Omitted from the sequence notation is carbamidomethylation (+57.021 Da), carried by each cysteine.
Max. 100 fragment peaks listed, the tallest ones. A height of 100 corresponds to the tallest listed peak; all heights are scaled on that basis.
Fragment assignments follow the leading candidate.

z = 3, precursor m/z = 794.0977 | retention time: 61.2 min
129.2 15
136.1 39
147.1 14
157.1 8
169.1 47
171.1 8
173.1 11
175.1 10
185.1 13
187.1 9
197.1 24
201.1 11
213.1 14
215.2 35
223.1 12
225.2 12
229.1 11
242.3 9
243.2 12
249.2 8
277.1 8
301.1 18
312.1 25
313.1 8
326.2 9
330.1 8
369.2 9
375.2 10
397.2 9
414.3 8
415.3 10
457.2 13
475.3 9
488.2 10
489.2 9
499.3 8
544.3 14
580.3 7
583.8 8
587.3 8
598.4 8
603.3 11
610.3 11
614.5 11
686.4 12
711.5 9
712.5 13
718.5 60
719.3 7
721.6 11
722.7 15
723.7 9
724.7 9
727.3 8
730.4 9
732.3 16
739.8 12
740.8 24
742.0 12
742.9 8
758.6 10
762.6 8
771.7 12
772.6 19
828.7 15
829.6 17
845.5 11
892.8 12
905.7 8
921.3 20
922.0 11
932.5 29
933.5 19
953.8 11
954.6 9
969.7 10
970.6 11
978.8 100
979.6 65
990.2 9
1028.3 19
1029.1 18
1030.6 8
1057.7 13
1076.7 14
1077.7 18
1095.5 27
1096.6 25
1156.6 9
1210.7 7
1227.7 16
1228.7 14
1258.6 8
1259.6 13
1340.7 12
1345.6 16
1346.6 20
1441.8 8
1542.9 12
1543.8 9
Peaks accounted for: 129.2 is y1-H2O+ | 147.1 is y1+ | 201.1 is a2+ | 326.2 is b3+ | 415.3 is y7++ | 457.2 is y4+ | 544.3 is y5+ | 580.3 is b6-NH3+ | 614.5 is y11++ or y17+++ | 718.5 is y20+++ or b14++ | 721.6 is y13++ | 828.7 is y15++ | 829.6 is y7+ | 892.8 is y16++ | 921.3 is y17++ | 978.8 is y18++ | 1028.3 is y19++ | 1057.7 is y9+ | 1076.7 is y20++ | 1156.6 is y10+ | 1210.7 is y11-NH3+ | 1227.7 is y11+ | 1228.7 is y11+ iso1 | 1340.7 is y12+ | 1441.8 is y13+ | 1542.9 is y14+ | 1543.8 is y14+ iso1
Suggested sequence: IDPVN(deam)GQITTIAVLDRESPNVK
Confidence: fairly confident, 85%
Mods: deamidation on N5
Elemental formula: C103H174N28O36
Calculated monoisotopic mass: 2379.2646 Da
Matched intensity: 32%
Backbone bonds with an ion: 16 of 21
Protein: Cadherin-2 (CDH2, P19022)
Protein positions: 546-567
Organism: Homo sapiens
Observed mass: 2379.271 Da
Order taken from the database: I1-D2, L14-D15, R16-E17, P19-V21

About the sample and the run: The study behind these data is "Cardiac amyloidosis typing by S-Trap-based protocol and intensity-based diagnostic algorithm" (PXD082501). Material from Homo sapiens was analysed. Congo-red-stained endomyocardial biopsy sections; amyloid-rich areas laser-capture microdissected; S-Trap trypsin digestion; label-free nanoLC-MS/MS on Orbitrap Fusion. The sample: material: endomyocardial biopsy, amyloid-rich microdissected area; clinical group: cardiac amyloidosis; extract: S-Trap tryptic digest. Enzymatic digestion was performed using trypsin. These are HCD spectra acquired on Orbitrap Fusion. Fragment tolerance: 0.5 m/z.